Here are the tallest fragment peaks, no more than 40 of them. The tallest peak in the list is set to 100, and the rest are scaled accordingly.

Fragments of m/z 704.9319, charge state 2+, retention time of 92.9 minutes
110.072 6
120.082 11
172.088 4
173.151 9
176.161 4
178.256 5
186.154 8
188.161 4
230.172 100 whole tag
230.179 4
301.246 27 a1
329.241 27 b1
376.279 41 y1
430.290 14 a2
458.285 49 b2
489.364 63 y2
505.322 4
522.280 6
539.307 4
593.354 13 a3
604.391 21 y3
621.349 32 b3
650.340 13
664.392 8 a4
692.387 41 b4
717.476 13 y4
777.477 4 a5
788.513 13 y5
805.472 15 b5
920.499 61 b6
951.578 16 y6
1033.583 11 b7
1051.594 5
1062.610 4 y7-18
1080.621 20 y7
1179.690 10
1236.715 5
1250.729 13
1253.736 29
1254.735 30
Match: (tmt)-VEYAIDLK(tmt), probability 99%
Theoretical neutral mass: 1407.8379 Da; Error: +8.0 ppm; Share of listed intensity explained: 77%; Cleavages seen: 7 of 7; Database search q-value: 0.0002; From protein: LPXTG-motif cell wall anchor domain protein (Dhaf_4303, B8FUN8); Residues: 1563-1570; Organism: Desulfitobacterium hafniense

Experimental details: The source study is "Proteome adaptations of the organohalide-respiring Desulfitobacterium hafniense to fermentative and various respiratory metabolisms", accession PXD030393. The material is from Desulfitobacterium hafniense DCB-2. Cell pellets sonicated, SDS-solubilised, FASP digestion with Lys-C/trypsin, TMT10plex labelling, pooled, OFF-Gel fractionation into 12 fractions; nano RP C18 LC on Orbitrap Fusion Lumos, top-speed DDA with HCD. The sample: strain: DCB-2; material: cells; extract: OFF-Gel peptide fraction; fraction: 02. Digestion enzyme: trypsin. Peptides were fragmented with HCD and the spectra were recorded on Orbitrap Fusion Lumos.